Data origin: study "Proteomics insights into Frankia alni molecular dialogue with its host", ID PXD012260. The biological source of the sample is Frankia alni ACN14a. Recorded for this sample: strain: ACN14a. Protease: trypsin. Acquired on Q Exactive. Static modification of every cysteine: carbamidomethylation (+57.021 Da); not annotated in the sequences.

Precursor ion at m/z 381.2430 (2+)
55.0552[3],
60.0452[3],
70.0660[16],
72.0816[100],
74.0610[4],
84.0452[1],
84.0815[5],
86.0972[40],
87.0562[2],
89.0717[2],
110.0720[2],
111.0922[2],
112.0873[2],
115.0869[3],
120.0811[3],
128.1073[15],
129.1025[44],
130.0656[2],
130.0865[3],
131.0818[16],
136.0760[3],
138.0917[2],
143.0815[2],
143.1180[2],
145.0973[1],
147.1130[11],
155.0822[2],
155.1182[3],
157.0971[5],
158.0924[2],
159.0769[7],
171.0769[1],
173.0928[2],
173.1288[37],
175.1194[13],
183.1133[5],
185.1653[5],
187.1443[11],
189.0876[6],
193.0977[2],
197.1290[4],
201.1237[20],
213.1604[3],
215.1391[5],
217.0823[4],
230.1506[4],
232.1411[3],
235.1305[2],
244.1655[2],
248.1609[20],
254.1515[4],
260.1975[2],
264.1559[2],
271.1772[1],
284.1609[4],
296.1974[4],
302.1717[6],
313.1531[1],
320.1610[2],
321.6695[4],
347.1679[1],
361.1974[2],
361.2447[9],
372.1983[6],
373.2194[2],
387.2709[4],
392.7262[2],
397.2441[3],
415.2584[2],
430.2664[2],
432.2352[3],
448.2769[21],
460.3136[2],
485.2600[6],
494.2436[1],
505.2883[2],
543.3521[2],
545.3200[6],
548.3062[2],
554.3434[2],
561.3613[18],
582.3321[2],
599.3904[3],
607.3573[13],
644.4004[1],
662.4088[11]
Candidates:
1. VTISLTK - 99%
PTMs: none
Calculated mass: 760.4695 Da
Mass error: +2.6 ppm
Intensity explained: 65%
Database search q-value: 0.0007
Taxon: Frankia alni
Order not fixed by the main ion series: none
Peak annotations:
60.0452  imm S
72.0816  imm V
74.0610  imm T
84.0815  imm K-NH3
86.0972  imm L/I
129.1025  y1-H2O
130.0865  y1-NH3
147.1130  y1
173.1288  a2
183.1133  b2-H2O
187.1443  internal-TI-CO
197.1290  internal-TI-H2O
201.1237  b2
215.1391  internal-TI
230.1506  y2-H2O
248.1609  y2
284.1609  internal-TIS-H2O
296.1974  b3-H2O
302.1717  internal-TIS
361.2447  y3
415.2584  internal-TISL
430.2664  y4-H2O
448.2769  y4
543.3521  y5-H2O
561.3613  y5
644.4004  y6-H2O
662.4088  y6